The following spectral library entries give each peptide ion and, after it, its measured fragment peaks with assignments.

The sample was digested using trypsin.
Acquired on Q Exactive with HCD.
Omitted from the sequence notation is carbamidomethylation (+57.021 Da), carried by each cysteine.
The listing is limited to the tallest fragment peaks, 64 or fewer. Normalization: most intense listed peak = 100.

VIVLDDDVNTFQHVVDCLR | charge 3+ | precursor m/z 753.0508
173.128 9
175.119 11 y1
185.165 100 a2
198.088 7
201.124 9
213.160 86 b2
231.134 36
243.109 27
259.129 19
312.228 26 b3
316.151 21
346.088 7 internal DDD
348.189 6
371.192 9
390.175 22
417.201 9
448.234 20 y3
463.214 8
503.262 15
544.287 15
544.787 17
550.247 15
563.260 13 y4
614.315 6
614.815 9
649.315 15
662.329 19 y5
694.840 12 y11^2
700.341 12
743.874 7
744.376 18 y12^2
747.381 8
748.383 9
761.398 13 y6
796.350 13
801.889 12 y13^2
803.393 13
813.423 8
859.402 19 y14^2
867.387 27
874.426 11
876.426 7
877.426 11
884.462 9
898.456 22 y7
908.410 9 y15-17^2
916.916 53 y15^2
938.424 31
964.946 8 y16-17^2
973.457 52 y16^2
1013.988 6 y17-18^2
1014.480 11 y17-17^2
1022.993 52 y17^2
1026.515 13 y8
1051.504 8
1086.562 19
1087.564 58
1173.580 16 y9
1206.566 6
1237.573 8
1245.633 12
1246.634 16
1274.631 8 y10
1388.675 12 y11
Confidence in the match: firm, 99%

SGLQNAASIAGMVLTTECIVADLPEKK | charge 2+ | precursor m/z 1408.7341
258.145 7 b3
275.207 18 y2
355.197 16 internal PEK
386.203 9 b4
483.221 10 b5-17
500.244 8 b5
501.303 80 y4
526.261 8
553.272 8 b6-18
554.257 27 b6-17
571.283 29 b6
597.298 8
614.388 72 y5
624.308 11 b7-18
625.295 25 b7-17
642.320 31 b7
694.315 10
711.337 16 b8-18
712.329 15 b8-17
729.414 16 y6
753.389 21
800.452 38 y7
807.400 17
824.426 36 b9-18
842.436 18 b9
895.463 17 b10-18
899.520 23 y8
913.473 21 b10
970.494 10 b11
1083.523 7 b12-18
1084.519 8 b12-17
1101.536 14 b12
1159.613 9
1172.633 16 y10
1182.597 7 b13-18
1183.588 9 b13-17
1200.602 17 b13
1216.634 12
1301.677 12 y11
1313.693 8 b14
1314.686 8 b14 isotope
1400.232 27
1402.725 23 y12
1503.771 39 y13
1504.773 41 y13 isotope
1616.859 45 y14
1617.858 56 y14 isotope
1715.927 29 y15
1716.926 40 y15 isotope
1846.966 13 y16
1847.962 17 y16 isotope
1903.994 48 y17
1904.989 83 y17 isotope
1975.045 55
1976.026 100
1977.984 21
2088.126 13 y19
2089.109 26
2175.146 19 y20
2176.155 44 y20 isotope
2204.071 10
2246.178 10 y21
2247.192 25 y21 isotope
2317.192 8
Confidence in the match: firm, 99%

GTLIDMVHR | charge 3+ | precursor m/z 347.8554
73.035 3
74.061 11 immonium T
84.045 3
84.081 4
86.061 12
86.097 100 immonium L/I
88.040 3 immonium D
96.045 3
104.053 8 immonium M
110.072 5 immonium H
113.071 17
120.081 14
129.102 6
131.082 24 a2
136.076 12
138.091 2
141.066 4 b2-18
143.118 3
147.113 4
156.592 3 y2^2
159.076 16 b2
169.086 6
175.119 17 y1
177.102 2
183.113 7
187.144 6
199.108 3
199.180 29 internal LI-28
201.123 5 internal ID-28
219.081 3 internal DM-28
226.155 4
227.176 5 internal LI
229.117 6 internal ID
235.106 3
247.072 2 internal DM
254.150 6 b3-18
271.646 5 y4^2
273.659 4
274.117 3
284.090 3
287.101 2
288.201 3
301.116 3
312.178 18 y2
316.163 4
329.110 3
329.158 12 y5^2
339.171 3
341.854 4 precursor-18^3
342.201 4 internal LID
385.702 16 y6^2
393.225 6
405.220 3
411.246 13 y3
412.243 3
442.239 2
469.217 3
534.270 4
542.288 17 y4
546.313 4
580.316 4
598.257 3
657.314 48 y5
770.397 5 y6
Confidence in the match: firm, 99%

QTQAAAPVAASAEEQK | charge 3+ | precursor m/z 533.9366
115.087 8
120.081 15
129.103 100 y1-18
130.087 9 y1-17
136.076 20
143.082 11
143.118 18
147.113 17 y1
159.077 11
169.134 17
173.092 14
175.119 21
185.128 14
197.129 12
207.113 78
212.104 8 b2-18
226.119 11
230.114 14 b2
235.108 76
256.202 8
258.145 20 y2-17
261.156 9
268.166 8 internal APV
275.171 8 y2
286.143 8
300.156 25
313.152 9
331.160 13
334.672 27
348.192 22
384.187 22
402.199 10
412.184 9 b4-17
416.210 11
419.725 8
483.219 9 b5-17
500.244 8 b5
502.745 13
504.241 11
515.283 13
516.275 8
524.254 44
532.286 10
553.273 25 b6-18
554.262 15 b6-17
571.284 56 b6
604.294 20 y5
617.327 17
618.327 21
647.313 15
691.326 45 y6
705.374 9
718.349 34
746.380 14
762.363 37 y7
767.408 11 b8
780.170 23
782.341 16
792.403 19
831.424 18
833.400 49 y8
877.417 8
909.212 20
932.471 8 y9
Confidence in the match: firm, 99%